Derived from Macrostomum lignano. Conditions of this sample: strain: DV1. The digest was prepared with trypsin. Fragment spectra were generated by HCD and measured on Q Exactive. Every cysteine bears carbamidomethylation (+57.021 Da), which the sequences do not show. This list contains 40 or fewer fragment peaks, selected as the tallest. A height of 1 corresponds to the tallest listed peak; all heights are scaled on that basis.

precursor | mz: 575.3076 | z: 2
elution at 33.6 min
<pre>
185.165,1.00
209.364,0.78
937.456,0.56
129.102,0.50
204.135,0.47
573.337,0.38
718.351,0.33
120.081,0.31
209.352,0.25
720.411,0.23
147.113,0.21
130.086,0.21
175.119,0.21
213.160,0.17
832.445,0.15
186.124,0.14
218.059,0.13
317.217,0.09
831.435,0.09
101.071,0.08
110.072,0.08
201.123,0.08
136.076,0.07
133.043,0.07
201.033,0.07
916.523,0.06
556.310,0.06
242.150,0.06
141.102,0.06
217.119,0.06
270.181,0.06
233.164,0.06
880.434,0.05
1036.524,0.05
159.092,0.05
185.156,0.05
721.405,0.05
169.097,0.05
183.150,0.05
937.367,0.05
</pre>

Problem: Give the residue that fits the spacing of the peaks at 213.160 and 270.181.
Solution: The gap equals 57.021 and corresponds to glycine (G), which has a residue mass of 57.021.

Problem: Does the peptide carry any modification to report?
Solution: No, nothing to report.

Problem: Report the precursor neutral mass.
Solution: 1148.601 Da. Working: subtract the proton mass 1.00728 from the m/z, then multiply by 2.

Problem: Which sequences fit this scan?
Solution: LVGCFPTTVR, secure

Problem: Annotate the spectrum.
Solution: {"120.081": "imm(F)", "133.043": "imm(C(cam))", "175.119": "y1", "185.165": "a2", "201.123": "int(TV)", "213.160": "b2", "218.059": "int(GC)", "270.181": "b3", "556.310": "y5-NH3", "573.337": "y5", "720.411": "y6", "880.434": "y7", "937.456": "y8", "1036.524": "y9"}

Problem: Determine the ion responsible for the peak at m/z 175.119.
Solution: The ion y1 gives the peak at m/z 175.119; it corresponds to the last residue (R), charge 1+.

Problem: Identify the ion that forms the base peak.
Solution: It is a2 at m/z 185.165: the first 2 residues (LV), charge 1+, minus CO.

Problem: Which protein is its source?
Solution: WSC domain-containing protein (BOX15_Mlig001137g2, A0A267GZS7), residues 34 to 43.